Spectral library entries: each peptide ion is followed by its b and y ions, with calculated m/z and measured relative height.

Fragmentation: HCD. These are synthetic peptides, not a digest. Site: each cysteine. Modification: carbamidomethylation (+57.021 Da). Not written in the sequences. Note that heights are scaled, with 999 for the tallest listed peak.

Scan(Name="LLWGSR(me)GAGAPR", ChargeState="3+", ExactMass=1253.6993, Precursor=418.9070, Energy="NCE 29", masses=np.array([514.7728, 421.7332, 571.3149, 227.1754, 528.2889, 175.1190, 393.2225, 272.1717]), heights=np.array([999, 260, 200, 40, 40, 20, 20, 10]), annotation=["y10++", "y9++", "y11++", "b2", "y6", "y1", "y8++", "y2"])

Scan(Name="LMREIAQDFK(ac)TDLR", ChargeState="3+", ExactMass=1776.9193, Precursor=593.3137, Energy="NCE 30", masses=np.array([504.2776, 674.3832, 957.4822, 936.4785, 714.3967, 821.4516, 288.2030, 643.3596, 1104.5507, 842.4553, 479.2448, 403.2299, 411.2294, 175.1190, 337.6952, 530.2755, 767.4046, 201.1201, 832.9249, 421.7313, 357.7020, 401.2329, 532.7722, 1064.5371, 468.7429]), heights=np.array([999, 829, 549, 430, 400, 340, 280, 270, 230, 180, 170, 160, 160, 130, 130, 120, 120, 70, 60, 40, 20, 20, 20, 20, 10]), annotation=["y4", "y5", "b8", "y7", "b6", "y6", "y2", "b5", "b9", "b7", "b8++", "y3", "y6++", "y1", "y5++", "b4", "y12++", "b3++", "y13++", "b7++", "b6++", "b3", "y8++", "y8", "y7++"])

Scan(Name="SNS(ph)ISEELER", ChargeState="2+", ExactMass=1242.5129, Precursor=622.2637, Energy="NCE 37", masses=np.array([762.3629, 175.1190, 546.2882, 875.4469, 675.3308, 202.0822, 417.2456, 304.1616, 369.0806, 438.2271]), heights=np.array([999, 250, 210, 170, 160, 140, 130, 70, 30, 10]), annotation=["y6", "y1", "y4", "y7", "y5", "b2", "y3", "y2", "b3", "y7++"])

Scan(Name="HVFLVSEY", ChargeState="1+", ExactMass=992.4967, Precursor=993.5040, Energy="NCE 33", masses=np.array([237.1346, 497.2871, 384.2030, 596.3555, 683.3875, 812.4301, 398.1558, 182.0812]), heights=np.array([999, 869, 769, 440, 80, 80, 50, 30]), annotation=["b2", "b4", "b3", "b5", "b6", "b7", "y3", "y1"])

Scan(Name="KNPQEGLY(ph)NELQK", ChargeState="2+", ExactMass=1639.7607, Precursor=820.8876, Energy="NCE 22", masses=np.array([699.8187, 756.8401, 1398.6301, 243.1452, 1044.4762, 597.2991, 1366.6039, 747.8348, 388.2554, 275.1714, 874.3706, 1173.5188, 468.2565, 767.4046, 1494.6625, 147.1128, 627.2635, 1253.5198, 1512.6730, 631.3409, 517.2980, 1010.4343, 683.8056]), heights=np.array([999, 929, 519, 350, 330, 290, 160, 140, 130, 120, 110, 100, 90, 90, 90, 80, 80, 80, 70, 40, 30, 30, 20]), annotation=["y11++", "y12++", "y11", "b2", "y8", "b5", "b11", "b12++", "y3", "y2", "y6", "y9", "b4", "b7", "b12", "y1", "b10++", "b10", "y12", "y5", "y4", "b8", "b11++"])

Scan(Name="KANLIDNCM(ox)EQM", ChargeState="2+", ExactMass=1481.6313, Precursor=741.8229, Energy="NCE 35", masses=np.array([540.3504, 427.2664, 150.0583, 655.3774, 278.1169, 200.1394, 769.4203, 929.4509, 314.1823, 465.2291, 385.2138, 1076.4863, 1205.5289, 554.1949, 407.1595, 538.7468]), heights=np.array([999, 602, 411, 411, 315, 246, 246, 246, 233, 151, 123, 123, 110, 55, 41, 41]), annotation=["b5", "b4", "y1", "b6", "y2", "b2", "b7", "b8", "b3", "b8++", "b7++", "b9", "b10", "y4", "y3", "b9++"])